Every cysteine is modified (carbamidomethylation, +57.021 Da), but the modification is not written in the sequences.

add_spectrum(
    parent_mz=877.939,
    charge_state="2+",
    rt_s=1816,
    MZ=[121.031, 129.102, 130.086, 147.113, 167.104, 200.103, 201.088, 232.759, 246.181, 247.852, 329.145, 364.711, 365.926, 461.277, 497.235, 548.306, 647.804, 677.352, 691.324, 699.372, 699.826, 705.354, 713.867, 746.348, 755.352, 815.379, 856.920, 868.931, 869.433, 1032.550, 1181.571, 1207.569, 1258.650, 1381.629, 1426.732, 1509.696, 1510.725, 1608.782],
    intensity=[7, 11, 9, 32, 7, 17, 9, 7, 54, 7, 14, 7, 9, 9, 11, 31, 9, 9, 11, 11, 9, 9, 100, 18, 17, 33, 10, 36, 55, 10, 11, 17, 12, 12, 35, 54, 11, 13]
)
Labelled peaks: 129.102 -> y1-H2O+, 130.086 -> y1-NH3+, 147.113 -> y1+, 200.103 -> b3+, 201.088 -> int. AE, 246.181 -> y2+, 329.145 -> b4+, 461.277 -> y4+, 497.235 -> b6+, 548.306 -> y5+, 647.804 -> b13++, 677.352 -> y6+, 691.324 -> b14++, 705.354 -> y13-NH3++, 713.867 -> y13++, 746.348 -> b15-H2O++, 755.352 -> b15++, 868.931 -> precursor-H2O++, 869.433 -> precursor-NH3++, 1032.550 -> y9+, 1207.569 -> b12+, 1258.650 -> y11+, 1381.629 -> b14+, 1426.732 -> y13+, 1509.696 -> b15+, 1608.782 -> b16+
Sequences that fit:
* AGAEPAPERQAESSQVK (prob. 0.99)
Calculated mass: 1753.8595 Da
Explained intensity: 83%
Order not fixed by the main ion series: A1-A3, P5-A6, P7-E8, R9-A11

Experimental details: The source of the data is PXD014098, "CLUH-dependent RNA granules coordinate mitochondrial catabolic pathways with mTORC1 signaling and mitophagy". The sample is from Mus musculus. Sample details: material: primary hepatocytes; genotype: liver-specific Cluh knockout. The protease here was trypsin. Peptides were fragmented with HCD and the spectra were recorded on Q Exactive.